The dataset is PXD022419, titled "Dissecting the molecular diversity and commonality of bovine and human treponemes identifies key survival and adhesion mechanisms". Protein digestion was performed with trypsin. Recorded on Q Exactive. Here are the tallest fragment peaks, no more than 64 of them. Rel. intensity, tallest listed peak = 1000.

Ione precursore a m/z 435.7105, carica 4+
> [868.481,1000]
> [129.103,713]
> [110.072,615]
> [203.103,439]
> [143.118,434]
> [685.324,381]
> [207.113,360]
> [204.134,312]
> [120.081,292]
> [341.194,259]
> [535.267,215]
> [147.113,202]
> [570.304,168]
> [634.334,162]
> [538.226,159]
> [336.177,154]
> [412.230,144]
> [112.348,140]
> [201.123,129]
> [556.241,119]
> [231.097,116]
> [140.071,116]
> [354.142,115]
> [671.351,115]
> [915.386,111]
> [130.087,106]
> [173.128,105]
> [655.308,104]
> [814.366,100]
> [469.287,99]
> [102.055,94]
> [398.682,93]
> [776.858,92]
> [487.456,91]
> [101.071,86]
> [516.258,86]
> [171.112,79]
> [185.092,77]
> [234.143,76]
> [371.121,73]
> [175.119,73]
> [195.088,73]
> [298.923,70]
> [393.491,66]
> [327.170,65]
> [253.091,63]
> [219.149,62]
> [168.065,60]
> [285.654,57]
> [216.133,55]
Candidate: TDHTTVAVTEDGTAHGK (99%)
Monoisotopic mass: 1738.8122 Da
Mass error: +0.4 ppm
Cleavages seen: 10 of 16
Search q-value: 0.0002
Protein: Inosine 5-monophosphate dehydrogenase (guaB, S6A7W8)
Residues: 126-142
Order not fixed by the main ion series: T1-H3, A7-T9, G12-T13
Identified fragments:
m/z 102.055: E immonium
m/z 110.072: H immonium
m/z 129.103: y1-H2O
m/z 130.087: y1-NH3
m/z 147.113: y1
m/z 204.134: y2
m/z 285.654: y6++
m/z 341.194: y3
m/z 354.142: b3
m/z 398.682: y8-H2O++
m/z 412.230: y4
m/z 538.226: b5-H2O
m/z 556.241: b5
m/z 570.304: y6
m/z 655.308: b6
m/z 685.324: y7
m/z 814.366: y8